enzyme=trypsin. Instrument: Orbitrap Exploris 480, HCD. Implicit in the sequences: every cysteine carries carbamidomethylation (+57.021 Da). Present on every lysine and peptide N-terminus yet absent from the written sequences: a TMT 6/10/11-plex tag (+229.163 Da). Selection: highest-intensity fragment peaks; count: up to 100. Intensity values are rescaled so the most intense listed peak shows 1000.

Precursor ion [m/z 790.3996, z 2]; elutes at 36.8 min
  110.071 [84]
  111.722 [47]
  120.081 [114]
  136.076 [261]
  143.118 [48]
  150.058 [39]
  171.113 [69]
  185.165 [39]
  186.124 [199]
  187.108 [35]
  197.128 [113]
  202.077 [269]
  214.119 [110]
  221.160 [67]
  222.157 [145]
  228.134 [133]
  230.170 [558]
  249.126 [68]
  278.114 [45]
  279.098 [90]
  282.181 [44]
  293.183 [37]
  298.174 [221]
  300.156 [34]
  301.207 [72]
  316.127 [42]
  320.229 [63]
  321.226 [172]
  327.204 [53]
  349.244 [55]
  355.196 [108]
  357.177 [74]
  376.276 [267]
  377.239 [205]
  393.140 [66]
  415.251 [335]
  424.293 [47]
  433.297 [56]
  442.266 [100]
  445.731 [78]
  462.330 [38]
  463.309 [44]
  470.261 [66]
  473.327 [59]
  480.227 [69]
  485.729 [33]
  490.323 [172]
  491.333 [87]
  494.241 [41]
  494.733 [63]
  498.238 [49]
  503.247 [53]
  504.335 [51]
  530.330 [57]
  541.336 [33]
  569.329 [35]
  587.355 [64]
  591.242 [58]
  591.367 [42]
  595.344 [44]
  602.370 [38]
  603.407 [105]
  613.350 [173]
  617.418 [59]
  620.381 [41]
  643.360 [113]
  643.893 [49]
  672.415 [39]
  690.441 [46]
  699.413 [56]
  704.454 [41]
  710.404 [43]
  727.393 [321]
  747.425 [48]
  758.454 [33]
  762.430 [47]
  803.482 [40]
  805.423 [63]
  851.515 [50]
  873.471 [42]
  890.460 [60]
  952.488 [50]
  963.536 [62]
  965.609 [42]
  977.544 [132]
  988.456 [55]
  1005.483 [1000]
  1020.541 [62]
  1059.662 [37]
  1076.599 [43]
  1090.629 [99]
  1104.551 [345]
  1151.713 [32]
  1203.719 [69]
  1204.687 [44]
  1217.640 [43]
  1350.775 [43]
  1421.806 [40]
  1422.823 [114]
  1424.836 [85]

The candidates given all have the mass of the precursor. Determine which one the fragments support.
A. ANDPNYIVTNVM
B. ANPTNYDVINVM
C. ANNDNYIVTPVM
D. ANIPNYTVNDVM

B: ANPTNYDVINVM.

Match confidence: 0.99
Fragment ions:
- immonium Y, 136.076
- y1, 150.058
- intact tag, 230.170
- y2, 249.126
- b1, 301.207
- internal VIN, 327.204
- internal NYD, 393.140
- b2, 415.251
- internal PTNYD, 591.242
- b4-H2O, 595.344
- b4, 613.350
- b5, 727.393
- b6, 890.460
- b7-NH3, 988.456
- b7, 1005.483
- b8, 1104.551
- b9, 1217.640